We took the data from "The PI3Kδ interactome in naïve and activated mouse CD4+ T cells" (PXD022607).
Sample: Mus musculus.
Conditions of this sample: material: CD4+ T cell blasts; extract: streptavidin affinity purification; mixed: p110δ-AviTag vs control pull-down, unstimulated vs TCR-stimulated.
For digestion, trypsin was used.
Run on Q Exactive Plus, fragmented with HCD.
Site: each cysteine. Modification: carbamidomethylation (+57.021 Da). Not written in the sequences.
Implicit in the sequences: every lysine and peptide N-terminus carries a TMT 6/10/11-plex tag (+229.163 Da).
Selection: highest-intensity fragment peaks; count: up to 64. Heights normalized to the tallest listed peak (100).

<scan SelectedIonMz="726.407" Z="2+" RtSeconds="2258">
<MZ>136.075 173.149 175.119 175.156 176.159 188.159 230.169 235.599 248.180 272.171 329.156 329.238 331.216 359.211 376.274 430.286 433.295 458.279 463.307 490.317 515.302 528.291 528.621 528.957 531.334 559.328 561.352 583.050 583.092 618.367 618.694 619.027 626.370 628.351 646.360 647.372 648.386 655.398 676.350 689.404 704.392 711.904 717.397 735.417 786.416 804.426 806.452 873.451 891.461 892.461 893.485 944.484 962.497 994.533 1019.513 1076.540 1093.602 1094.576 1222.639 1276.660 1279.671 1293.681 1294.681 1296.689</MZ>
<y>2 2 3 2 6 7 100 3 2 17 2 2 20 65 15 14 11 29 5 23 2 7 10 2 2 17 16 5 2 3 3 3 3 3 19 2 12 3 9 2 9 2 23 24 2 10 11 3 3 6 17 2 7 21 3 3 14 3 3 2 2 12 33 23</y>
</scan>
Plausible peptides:
- EVTSASSAGGK [99%]
Calculated mass: 1450.8033 Da
Explained intensity: 71%
Bonds covered: 10 of 10
Protein: DNA polymerase delta subunit 3 (Pold3, Q9EQ28)
Residues: 215-225
Observed mass: 1450.799 Da
Identified fragments: 230.17 (tag ion), 331.22 (a1), 359.21 (b1), 376.27 (y1), 430.29 (a2), 433.30 (y2), 458.28 (b2), 490.32 (y3), 531.33 (a3), 559.33 (b3), 561.35 (y4), 618.37 (a4), 628.35 (b4-H2O), 646.36 (b4), 648.39 (y5), 689.40 (a5), 717.40 (b5), 735.42 (y6), 786.42 (b6-H2O), 804.43 (b6), 806.45 (y7), 873.45 (b7-H2O), 891.46 (b7), 893.49 (y8), 944.48 (b8-H2O), 962.50 (b8), 994.53 (y9), 1019.51 (b9), 1076.54 (b10), 1093.60 (y10)